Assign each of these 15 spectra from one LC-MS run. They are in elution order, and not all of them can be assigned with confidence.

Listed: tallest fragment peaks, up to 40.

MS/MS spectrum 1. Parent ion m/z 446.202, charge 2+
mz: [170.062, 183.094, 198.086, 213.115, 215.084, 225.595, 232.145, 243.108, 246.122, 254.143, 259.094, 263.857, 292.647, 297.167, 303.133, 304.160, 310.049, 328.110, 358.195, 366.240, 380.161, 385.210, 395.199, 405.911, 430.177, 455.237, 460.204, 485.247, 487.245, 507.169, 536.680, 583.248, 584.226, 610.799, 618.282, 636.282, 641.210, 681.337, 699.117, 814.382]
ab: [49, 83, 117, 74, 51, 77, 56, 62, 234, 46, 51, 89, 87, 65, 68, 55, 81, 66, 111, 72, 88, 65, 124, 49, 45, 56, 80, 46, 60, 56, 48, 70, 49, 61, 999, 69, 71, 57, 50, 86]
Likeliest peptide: not identified
Neutral mass: 890.389 Da

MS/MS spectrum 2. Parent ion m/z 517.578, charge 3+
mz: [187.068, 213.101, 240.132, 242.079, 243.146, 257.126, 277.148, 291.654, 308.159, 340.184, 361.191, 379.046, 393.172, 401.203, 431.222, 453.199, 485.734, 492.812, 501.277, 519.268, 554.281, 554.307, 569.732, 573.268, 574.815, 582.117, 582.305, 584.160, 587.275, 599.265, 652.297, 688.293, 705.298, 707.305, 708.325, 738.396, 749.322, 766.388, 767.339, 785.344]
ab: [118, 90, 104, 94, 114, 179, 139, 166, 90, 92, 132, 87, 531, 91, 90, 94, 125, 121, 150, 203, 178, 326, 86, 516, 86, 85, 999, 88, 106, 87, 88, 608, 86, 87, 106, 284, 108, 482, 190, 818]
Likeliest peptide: RPGAAEPSPDGTTGHT - 0.90
PTMs: none | Monoisotopic mass: 1549.7121 Da | Matched intensity: 63% | Neutral mass: 1549.712 Da | Peptide ends: one end was not made by the enzyme
Marked peaks:
  257.126 y2
  291.654 b6^2
  340.184 b7^2
  393.172 y8^2
  554.307 a6
  573.268 y6
  582.305 b6
  688.293 y7
  738.396 a8
  766.388 b8
  767.339 y8-18
  785.344 y8

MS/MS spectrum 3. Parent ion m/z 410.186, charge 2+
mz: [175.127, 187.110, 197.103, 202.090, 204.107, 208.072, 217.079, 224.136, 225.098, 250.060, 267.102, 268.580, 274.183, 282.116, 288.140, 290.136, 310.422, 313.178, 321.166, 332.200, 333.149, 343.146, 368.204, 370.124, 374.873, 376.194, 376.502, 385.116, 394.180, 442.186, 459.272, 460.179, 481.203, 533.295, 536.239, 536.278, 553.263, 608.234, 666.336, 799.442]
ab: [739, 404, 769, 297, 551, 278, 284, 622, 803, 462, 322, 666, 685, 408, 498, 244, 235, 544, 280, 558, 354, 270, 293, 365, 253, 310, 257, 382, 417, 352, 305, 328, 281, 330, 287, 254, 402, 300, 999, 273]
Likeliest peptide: none found
Neutral mass: 818.357 Da

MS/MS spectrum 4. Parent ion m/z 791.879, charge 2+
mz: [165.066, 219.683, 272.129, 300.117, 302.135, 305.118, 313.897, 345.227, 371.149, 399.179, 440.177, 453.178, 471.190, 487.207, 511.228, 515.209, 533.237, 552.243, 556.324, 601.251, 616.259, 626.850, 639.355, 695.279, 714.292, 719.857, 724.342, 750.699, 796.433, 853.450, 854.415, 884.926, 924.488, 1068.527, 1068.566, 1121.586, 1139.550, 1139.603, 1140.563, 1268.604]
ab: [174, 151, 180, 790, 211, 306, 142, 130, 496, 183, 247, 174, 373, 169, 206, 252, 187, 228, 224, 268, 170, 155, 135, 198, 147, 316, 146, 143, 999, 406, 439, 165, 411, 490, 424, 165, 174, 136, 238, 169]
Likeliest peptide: GSP[Oxidation]GEAGSAGP[Oxidation]AGPP[Oxidation]GLR - 0.20; alternatively GSP[Oxidation]GEAGSAGPAGP[Oxidation]P[Oxidation]GLR - 0.15
These differ only in where the modification sits.
Neutral mass: 1581.743 Da
Marked peaks for the leading candidate:
  300.117 internal P[Oxidation]GE
  345.227 y3
  515.209 b6
  719.857 y16^2
  796.433 y8
  853.450 y9
  924.488 y10
  1068.527 y12
  1121.586 y13-18
  1139.603 y13
  1268.604 y14

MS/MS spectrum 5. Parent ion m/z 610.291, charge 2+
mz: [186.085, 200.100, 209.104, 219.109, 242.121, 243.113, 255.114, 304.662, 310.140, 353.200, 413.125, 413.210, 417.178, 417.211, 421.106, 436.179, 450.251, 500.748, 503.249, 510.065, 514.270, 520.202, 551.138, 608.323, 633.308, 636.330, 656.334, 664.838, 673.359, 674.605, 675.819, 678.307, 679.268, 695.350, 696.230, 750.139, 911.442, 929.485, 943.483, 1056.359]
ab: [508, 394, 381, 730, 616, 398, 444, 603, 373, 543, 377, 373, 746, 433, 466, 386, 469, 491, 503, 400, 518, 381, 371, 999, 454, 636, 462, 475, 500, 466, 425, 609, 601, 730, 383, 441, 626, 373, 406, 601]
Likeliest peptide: HALQSASAGSGSF - 0.45
Neutral mass: 1218.567 Da
Marked peaks:
  209.104 b2
  304.662 b6^2
  310.140 y3
  436.179 y5-18
  450.251 b4
  608.323 b6
  695.350 b7

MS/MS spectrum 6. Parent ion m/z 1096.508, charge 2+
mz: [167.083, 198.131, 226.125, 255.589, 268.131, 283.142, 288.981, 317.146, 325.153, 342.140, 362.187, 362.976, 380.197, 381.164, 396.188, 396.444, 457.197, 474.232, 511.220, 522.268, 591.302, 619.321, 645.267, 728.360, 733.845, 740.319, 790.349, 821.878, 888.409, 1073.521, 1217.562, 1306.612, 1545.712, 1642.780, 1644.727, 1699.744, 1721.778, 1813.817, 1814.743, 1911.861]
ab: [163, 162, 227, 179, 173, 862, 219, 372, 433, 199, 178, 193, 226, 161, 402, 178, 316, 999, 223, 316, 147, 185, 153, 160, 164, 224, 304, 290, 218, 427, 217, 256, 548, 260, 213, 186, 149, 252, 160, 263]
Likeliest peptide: GPAGPP[Oxidation]GPP[Oxidation]GASGSP[Oxidation]GLQGMP[Oxidation]GER - 0.35
Neutral mass: 2191.001 Da
Marked peaks:
  268.131 internal GPP[Oxidation]
  283.142 b4
  325.153 internal GPP[Oxidation]G
  362.187 b5-18
  380.197 b5
  457.197 y4-17
  474.232 y4
  645.267 y6-17
  790.349 y7
  821.878 y17^2
  888.409 b11
  1073.521 y10
  1217.562 y12
  1545.712 y16
  1642.780 y17
  1699.744 y18
  1813.817 b21-18

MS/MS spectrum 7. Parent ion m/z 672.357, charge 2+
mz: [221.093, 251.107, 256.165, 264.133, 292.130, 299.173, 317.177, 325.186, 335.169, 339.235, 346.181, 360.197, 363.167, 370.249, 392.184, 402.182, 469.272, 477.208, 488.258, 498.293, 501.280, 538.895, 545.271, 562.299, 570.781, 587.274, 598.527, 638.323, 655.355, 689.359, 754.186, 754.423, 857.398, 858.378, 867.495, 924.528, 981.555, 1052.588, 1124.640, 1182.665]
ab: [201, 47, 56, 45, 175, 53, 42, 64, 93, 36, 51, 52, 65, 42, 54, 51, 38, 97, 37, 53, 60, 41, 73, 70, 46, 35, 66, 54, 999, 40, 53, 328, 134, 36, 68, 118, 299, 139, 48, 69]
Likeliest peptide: YGAAGGLVPGGP[Oxidation]GVR - 0.65
Neutral mass: 1342.699 Da
Marked peaks:
  221.093 b2
  264.133 a3
  292.130 b3
  299.173 internal AGGL
  363.167 b4
  402.182 b5-18
  477.208 b6
  501.280 y5
  638.323 y7-17
  655.355 y7
  689.359 b8
  754.423 y8
  924.528 y10
  981.555 y11
  1052.588 y12

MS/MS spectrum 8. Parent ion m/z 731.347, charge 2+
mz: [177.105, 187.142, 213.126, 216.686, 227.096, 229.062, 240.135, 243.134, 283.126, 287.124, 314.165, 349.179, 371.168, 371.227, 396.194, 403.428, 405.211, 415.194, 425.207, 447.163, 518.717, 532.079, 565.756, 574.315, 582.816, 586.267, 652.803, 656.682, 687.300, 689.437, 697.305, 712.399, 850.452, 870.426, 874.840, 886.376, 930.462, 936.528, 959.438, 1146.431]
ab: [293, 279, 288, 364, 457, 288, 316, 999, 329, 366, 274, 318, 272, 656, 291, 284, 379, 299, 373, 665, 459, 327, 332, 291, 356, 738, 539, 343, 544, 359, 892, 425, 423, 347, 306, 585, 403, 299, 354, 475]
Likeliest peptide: IEASSSTVTEGHML - 0.50
Neutral mass: 1460.679 Da
Marked peaks:
  243.134 b2
  314.165 b3
  565.756 y11-18^2
  586.267 y5
  687.300 y6

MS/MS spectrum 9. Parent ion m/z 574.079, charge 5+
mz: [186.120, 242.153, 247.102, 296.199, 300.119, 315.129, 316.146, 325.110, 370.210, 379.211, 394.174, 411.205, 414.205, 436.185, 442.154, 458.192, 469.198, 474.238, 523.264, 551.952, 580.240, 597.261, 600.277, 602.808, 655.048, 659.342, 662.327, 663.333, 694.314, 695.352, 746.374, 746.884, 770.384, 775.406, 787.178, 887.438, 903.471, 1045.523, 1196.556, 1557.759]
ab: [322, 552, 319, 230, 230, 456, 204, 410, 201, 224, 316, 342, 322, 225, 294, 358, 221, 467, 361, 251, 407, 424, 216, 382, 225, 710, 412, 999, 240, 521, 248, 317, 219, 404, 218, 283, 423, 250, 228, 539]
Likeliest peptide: GEQGPAGPP[Oxidation]GFQGLP[Oxidation]GPSGTTGEVGKP[Oxidation]GER - 0.30
Neutral mass: 2865.359 Da
Marked peaks:
  300.119 internal P[Oxidation]GE
  315.129 b3
  469.198 b5
  474.238 y4
  523.264 y10^2
  580.240 b7-17
  597.261 b7
  600.277 internal PP[Oxidation]GFQG
  659.342 y6
  694.314 b8
  770.384 y16-18^2
  1045.523 y10
  1196.556 b13
  1557.759 y16

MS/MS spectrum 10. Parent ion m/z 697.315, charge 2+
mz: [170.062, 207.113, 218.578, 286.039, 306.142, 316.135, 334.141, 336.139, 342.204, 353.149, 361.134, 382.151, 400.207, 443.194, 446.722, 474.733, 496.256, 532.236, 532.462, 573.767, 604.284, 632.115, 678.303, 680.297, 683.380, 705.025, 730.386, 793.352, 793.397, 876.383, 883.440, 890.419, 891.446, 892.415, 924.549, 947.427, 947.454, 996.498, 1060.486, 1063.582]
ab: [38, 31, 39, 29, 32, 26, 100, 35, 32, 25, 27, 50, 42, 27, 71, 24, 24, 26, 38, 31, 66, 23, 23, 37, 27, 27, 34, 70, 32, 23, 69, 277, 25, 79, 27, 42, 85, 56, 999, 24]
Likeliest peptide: EGFP[Oxidation]GPP[Oxidation]GFM[Oxidation]GPR - 0.25; alternatively EGFP[Oxidation]GPP[Oxidation]GFMGP[Oxidation]R - 0.10
These differ only in where the modification sits.
Neutral mass: 1392.615 Da
Marked peaks for the leading candidate:
  306.142 a3
  316.135 b3-18
  334.141 b3
  604.284 y11^2
  793.352 y7
  883.440 y9-64
  890.419 y8
  947.427 y9
  1060.486 y10

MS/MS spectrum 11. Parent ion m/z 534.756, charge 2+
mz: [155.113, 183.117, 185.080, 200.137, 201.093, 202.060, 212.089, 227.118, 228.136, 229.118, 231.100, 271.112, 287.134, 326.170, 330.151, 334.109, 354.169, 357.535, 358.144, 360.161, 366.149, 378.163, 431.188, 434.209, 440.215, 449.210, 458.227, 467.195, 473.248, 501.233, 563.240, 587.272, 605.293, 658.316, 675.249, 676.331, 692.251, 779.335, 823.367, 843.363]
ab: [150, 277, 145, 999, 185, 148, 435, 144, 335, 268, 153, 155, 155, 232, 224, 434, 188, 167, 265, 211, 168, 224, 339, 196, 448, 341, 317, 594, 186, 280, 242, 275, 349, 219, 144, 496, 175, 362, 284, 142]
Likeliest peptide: NIETFAM[Oxidation]NI - 0.99
PTMs: oxidation on M7 | Monoisotopic mass: 1067.4957 Da | Matched intensity: 41% | Neutral mass: 1067.497 Da | Peptide ends: one end was not made by the enzyme
Marked peaks:
  200.137 a2
  228.136 b2
  229.118 y2-17
  366.149 internal FAM[Oxidation]
  440.215 b4-18
  458.227 b4
  467.195 internal TFAM[Oxidation]
  605.293 b5
  658.316 b6-18
  676.331 b6
  823.367 b7

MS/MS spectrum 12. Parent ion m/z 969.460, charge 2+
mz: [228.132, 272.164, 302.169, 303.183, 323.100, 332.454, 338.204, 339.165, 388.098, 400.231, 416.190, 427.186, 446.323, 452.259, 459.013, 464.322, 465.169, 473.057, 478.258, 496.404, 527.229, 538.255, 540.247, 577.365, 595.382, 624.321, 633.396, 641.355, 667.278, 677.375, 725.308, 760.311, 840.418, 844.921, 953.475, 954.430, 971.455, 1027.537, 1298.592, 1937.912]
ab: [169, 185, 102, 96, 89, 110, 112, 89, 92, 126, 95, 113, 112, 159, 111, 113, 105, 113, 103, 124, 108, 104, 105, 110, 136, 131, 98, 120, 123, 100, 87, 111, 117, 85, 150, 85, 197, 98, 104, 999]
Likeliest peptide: SGDRGETGPAGPSGAP[Oxidation]GPAGAR - 0.30; alternatively SGDRGETGPAGP[Oxidation]SGAPGPAGAR - 0.05
These differ only in where the modification sits.
Neutral mass: 1936.905 Da
Marked peaks for the leading candidate:
  303.183 y3
  416.190 b4
  624.321 y7-17
  725.308 b17-18^2
  760.311 b8
  953.475 y11
  1937.912 prec

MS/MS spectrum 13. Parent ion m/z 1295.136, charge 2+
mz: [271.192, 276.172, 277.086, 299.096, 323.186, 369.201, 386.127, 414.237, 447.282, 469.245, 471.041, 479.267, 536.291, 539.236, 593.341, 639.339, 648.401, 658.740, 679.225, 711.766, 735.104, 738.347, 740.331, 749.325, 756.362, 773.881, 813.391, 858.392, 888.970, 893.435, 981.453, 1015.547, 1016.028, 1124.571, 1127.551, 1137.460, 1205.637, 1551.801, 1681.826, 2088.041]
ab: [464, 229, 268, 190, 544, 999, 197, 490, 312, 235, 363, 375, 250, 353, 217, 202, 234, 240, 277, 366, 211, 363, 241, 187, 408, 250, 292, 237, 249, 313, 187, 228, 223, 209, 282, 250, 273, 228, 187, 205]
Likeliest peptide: GSDGSVGPVGPAGPIGSAGPP[Oxidation]GFP[Oxidation]GAP[Oxidation]GPK - 0.15; alternatively GSDGSVGPVGPAGPIGSAGP[Oxidation]P[Oxidation]GFPGAP[Oxidation]GPK - 0.10; alternatively GSDGSVGPVGPAGP[Oxidation]IGSAGPP[Oxidation]GFPGAP[Oxidation]GPK - 0.10
These differ only in where the modification sits.
Neutral mass: 2588.257 Da
Marked peaks for the leading candidate:
  299.096 b4-18
  386.127 b5-18
  414.237 y4
  738.347 b9-18
  756.362 b9
  981.453 b12
  1551.801 y17

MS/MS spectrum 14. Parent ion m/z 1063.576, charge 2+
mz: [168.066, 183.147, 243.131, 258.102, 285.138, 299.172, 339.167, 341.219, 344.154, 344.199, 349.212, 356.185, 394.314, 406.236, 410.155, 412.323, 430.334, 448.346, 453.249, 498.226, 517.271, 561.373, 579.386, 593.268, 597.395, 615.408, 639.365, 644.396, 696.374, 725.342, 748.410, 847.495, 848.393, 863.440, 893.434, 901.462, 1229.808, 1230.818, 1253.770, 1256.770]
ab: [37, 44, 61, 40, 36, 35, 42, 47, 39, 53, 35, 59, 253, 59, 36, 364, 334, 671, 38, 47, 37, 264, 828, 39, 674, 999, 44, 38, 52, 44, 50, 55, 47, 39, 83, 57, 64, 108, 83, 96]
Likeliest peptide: QGGIRELFRPRIEGSTPGR - 0.35; alternatively TGPIQGGLQEGLQVTLQGTTK - 0.25
More than one sequence is compatible with the scan.
Neutral mass: 2125.137 Da
Marked peaks for the leading candidate:
  339.167 b4-17
  517.271 y5

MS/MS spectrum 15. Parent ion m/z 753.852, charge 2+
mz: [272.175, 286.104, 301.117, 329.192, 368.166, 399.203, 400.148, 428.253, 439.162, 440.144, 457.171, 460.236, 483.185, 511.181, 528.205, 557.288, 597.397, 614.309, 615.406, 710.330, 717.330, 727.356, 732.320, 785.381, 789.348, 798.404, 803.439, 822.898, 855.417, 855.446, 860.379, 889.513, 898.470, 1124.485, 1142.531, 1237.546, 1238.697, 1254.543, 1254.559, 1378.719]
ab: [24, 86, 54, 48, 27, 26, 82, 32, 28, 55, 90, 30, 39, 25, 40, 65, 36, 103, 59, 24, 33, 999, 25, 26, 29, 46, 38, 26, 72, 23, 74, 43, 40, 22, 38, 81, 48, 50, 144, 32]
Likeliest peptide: NGLPGDNGAPGPMGPR - 0.60
Neutral mass: 1505.689 Da
Marked peaks:
  272.175 y2
  329.192 y3
  460.236 y4
  557.288 y5
  614.309 y6

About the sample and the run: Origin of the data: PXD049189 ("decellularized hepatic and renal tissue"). The sample comes from Mus musculus. The study characterizes the matrisome of mouse liver and kidney extracellular matrix scaffolds produced by a perfusion-based whole organ decellularization protocol. Decellularized liver scaffolds (ten, with technical replicates for five) and decellularized kidney pairs (three) were analysed by label-free shotgun proteomics to compare tissue-specific matrisome composition. Protein digestion was performed with trypsin. Instrument = impact II.